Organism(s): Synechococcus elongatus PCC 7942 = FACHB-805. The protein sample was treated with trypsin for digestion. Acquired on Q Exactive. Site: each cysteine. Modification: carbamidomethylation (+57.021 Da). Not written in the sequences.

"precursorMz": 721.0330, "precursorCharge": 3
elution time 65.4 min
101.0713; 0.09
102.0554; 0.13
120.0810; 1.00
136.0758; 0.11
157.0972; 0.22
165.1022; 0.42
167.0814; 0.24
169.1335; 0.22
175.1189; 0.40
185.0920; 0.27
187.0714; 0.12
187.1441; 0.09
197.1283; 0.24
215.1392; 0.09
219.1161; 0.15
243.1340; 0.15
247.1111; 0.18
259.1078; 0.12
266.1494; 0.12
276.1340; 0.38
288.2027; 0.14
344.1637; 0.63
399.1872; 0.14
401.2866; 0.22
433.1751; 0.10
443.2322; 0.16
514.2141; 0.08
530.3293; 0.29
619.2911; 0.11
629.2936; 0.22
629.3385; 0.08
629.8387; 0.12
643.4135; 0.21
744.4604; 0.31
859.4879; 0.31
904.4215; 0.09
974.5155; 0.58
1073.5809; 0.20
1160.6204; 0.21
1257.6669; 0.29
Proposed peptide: FQPVM(ox)VGEPSVDDTIEILR
Probability correct: 0.99
Elemental formula: C95H153N23O32S; Precursor error: -0.0 ppm; Intensity explained: 93%; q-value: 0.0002; Measured neutral mass: 2160.077 Da; Residues the ladder does not order: F1-Q2, P3-M5, V6-E8
Peaks accounted for: y1 +R at 175.1189, y2 +L at 288.2027, y3 +I at 401.2866, y4 +E at 530.3293, y5 +I at 643.4135, y6 +T at 744.4604, y7 +D at 859.4879, y8 +D at 974.5155, y9 +V at 1073.5809, y10 +S at 1160.6204, y11 +P at 1257.6669, y11++ at 629.3385, b2 +FQ at 276.1340, b5 +PVM(ox) at 619.2911, b8 +VGE at 904.4215, b2-NH3 at 259.1078, int VG at 157.0972, int PS-H2O at 167.0814, int PV-CO at 169.1335, int PS at 185.0920, int GE at 187.0714, int TI-CO at 187.1441, int PV at 197.1283, int TI at 215.1392, int VM(ox)-CO at 219.1161, int IE at 243.1340, int VM(ox) at 247.1111, int PVM(ox) at 344.1637, int PSVD at 399.1872, int M(ox)VGE at 433.1751, int PVM(ox)V at 443.2322, int PSVDD at 514.2141, int PVM(ox)VGE at 629.2936, imm Q at 101.0713, imm E at 102.0554, imm F at 120.0810, y11++ M+1 at 629.8387